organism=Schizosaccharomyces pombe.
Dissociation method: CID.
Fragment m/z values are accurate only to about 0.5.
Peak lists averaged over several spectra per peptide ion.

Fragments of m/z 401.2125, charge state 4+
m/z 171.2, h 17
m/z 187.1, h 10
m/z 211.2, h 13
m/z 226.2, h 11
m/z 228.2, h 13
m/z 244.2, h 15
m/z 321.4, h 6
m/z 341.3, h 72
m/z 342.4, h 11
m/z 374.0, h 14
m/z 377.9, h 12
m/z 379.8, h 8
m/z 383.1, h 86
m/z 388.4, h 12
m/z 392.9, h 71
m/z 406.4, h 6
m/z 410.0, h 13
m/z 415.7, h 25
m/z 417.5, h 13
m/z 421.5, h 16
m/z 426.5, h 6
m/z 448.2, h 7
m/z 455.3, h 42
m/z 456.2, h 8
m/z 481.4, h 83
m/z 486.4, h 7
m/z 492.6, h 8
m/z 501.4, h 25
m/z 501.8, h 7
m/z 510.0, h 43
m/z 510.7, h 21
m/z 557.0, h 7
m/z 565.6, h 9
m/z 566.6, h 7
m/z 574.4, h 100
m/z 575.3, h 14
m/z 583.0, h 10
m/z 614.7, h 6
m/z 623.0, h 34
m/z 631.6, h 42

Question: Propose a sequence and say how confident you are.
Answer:
  KPEVEHLQGENPPK | confident

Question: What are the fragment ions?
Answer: 171.2 y3 2+, 226.2 b2, 244.2 y2, 341.3 y3, 417.5 b7 2+, 421.5 b11 3+, 455.3 y4, 456.2 y4 M+1, 481.4 b8 2+, 510.0 b9 2+, 510.7 y9 2+, 574.4 b10 2+, 631.6 b11 2+

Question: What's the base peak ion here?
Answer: mz=574.4; ion=b10 2+; description=the first 10 residues (KPEVEHLQGE), charge 2+

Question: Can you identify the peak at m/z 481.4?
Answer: The ion b8 2+ gives the peak at m/z 481.4; it corresponds to the first 8 residues (KPEVEHLQ), charge 2+.

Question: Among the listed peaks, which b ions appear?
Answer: b2, b7, b8, b9, b10 and b11.

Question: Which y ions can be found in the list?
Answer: y2, y3, y4 and y9.